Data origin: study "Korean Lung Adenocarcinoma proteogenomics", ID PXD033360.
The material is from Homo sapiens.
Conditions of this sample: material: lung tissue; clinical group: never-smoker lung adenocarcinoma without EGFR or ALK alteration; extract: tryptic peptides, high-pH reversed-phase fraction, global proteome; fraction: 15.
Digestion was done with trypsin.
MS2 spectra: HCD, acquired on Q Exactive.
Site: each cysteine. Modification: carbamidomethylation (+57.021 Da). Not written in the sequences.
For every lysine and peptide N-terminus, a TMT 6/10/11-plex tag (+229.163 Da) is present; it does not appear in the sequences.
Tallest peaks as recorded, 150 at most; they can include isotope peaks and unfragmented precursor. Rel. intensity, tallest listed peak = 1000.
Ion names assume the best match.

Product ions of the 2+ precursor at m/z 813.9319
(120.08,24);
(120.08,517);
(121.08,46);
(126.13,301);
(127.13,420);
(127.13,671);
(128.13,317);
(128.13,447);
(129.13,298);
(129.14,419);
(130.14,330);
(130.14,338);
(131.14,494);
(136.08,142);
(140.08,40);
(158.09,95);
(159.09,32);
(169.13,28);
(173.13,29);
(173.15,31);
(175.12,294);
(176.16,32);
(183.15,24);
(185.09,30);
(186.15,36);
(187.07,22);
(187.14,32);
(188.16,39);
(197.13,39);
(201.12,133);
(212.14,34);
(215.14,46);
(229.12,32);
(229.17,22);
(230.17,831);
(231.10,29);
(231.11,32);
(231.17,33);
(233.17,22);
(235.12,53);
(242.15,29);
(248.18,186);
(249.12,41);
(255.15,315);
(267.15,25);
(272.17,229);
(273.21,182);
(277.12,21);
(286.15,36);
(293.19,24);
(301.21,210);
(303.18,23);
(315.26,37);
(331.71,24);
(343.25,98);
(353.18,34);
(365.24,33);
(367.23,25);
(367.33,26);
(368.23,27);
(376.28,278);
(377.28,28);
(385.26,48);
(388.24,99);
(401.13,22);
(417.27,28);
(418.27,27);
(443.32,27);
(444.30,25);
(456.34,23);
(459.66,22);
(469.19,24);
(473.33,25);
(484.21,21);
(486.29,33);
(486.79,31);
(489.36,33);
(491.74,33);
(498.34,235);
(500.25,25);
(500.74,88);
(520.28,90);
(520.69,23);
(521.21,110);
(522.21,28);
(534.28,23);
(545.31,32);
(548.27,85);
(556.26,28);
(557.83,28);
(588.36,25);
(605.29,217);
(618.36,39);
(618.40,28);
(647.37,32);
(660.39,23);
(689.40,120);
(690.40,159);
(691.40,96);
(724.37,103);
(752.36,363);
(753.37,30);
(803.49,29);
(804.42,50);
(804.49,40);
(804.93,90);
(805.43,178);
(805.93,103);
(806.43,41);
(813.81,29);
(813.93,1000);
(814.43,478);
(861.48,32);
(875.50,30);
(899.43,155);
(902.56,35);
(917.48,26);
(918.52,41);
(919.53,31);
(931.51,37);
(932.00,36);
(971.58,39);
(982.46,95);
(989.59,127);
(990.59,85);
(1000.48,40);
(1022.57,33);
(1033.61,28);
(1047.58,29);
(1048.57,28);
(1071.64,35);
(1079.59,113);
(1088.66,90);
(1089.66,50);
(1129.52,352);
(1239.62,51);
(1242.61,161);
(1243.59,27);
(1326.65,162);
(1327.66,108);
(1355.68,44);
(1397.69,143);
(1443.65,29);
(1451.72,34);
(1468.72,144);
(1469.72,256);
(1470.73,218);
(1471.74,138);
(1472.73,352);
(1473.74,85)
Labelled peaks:
175.12 → y1 +R
272.17 → y2 +P
385.26 → y3 +L
498.34 → y4 +L
875.50 → y7 +FTE
1022.57 → y8 +F
1079.59 → y9 +G
1239.62 → y10 +C
1326.65 → y11 +S
301.21 → b1 +A
388.24 → b2 +S
548.27 → b3 +C
605.29 → b4 +G
752.36 → b5 +F
899.43 → b6 +F
1000.48 → b7 +T
1129.52 → b8 +E
1242.61 → b9 +L
1355.68 → b10 +L
158.09 → y1-NH3
255.15 → y2-NH3
368.23 → y3-NH3
982.46 → b7-H2O
273.21 → a1
520.28 → a3
724.37 → a5
804.93 → precursor-H2O^2
813.93 → precursor^2
231.10 → TE internal
231.11 → FT-H2O internal
249.12 → FT internal
120.08 → imm F
230.17 → tag ion
126.13 → reporter ion
127.13 → reporter ion
127.13 → reporter ion
128.13 → reporter ion
128.13 → reporter ion
129.13 → reporter ion
129.14 → reporter ion
130.14 → reporter ion
130.14 → reporter ion
131.14 → reporter ion
121.08 → imm F 13C
231.17 → tag ion 13C
753.37 → b5 13C
814.43 → precursor^2 13C
1327.66 → y11 13C
Assignment: ASCGFFTELLPR (prob. 99%)
Modified residues: only the fixed ones
Theoretical neutral mass: 1625.8439 Da
Error: +3.3 ppm
Share of listed intensity explained: 66%
Backbone bonds with an ion: 11 of 11
Order not fixed by the main ion series: none